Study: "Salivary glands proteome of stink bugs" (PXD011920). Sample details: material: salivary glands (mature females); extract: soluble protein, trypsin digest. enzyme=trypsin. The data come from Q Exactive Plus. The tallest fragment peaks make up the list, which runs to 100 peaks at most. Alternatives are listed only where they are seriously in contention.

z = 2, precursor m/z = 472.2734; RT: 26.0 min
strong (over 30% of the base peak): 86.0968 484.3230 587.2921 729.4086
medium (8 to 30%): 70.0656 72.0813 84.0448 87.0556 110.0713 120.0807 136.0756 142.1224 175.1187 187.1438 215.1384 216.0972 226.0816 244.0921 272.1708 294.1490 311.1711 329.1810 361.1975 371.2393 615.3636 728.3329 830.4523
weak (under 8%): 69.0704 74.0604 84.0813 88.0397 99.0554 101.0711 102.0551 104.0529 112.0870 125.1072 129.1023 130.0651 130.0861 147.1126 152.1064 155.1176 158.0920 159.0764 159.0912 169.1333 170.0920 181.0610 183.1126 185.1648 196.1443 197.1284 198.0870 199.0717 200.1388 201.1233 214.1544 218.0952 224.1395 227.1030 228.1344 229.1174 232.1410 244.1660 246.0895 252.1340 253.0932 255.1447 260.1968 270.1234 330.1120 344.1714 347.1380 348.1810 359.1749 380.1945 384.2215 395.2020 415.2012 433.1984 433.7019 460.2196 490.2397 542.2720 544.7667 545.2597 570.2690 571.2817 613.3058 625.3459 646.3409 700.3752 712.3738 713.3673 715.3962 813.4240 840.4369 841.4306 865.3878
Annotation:
y1 +R: 175.12
y2 +P: 272.17
y3 +V: 371.24
y4 +I: 484.32
y5 +M: 615.36
y6 +N: 729.41
y7 +T: 830.45
b2 +LT: 215.14
b3 +N: 329.18
b4 +M: 460.22
y1-NH3: 158.09
y2-NH3: 255.14
y6-NH3: 712.37
y7-NH3: 813.42
b2-H2O: 197.13
b3-H2O: 311.17
a2: 187.14
internal-TN-H2O: 198.09
internal-TN: 216.10
internal-NM-CO: 218.10
internal-NM: 246.09
internal-TNM: 347.14
internal-NMI: 359.17
P immonium: 70.07
V immonium: 72.08
T immonium: 74.06
L/I immonium: 86.10
N immonium: 87.06
M immonium: 104.05
R-NH3 immonium: 112.09
Likeliest peptide: LTNMIVPR, secure, 99%
PTMs: none; Theoretical neutral mass: 942.5321 Da; Precursor mass error: +0.2 ppm; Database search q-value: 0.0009; Precursor neutral mass: 942.532 Da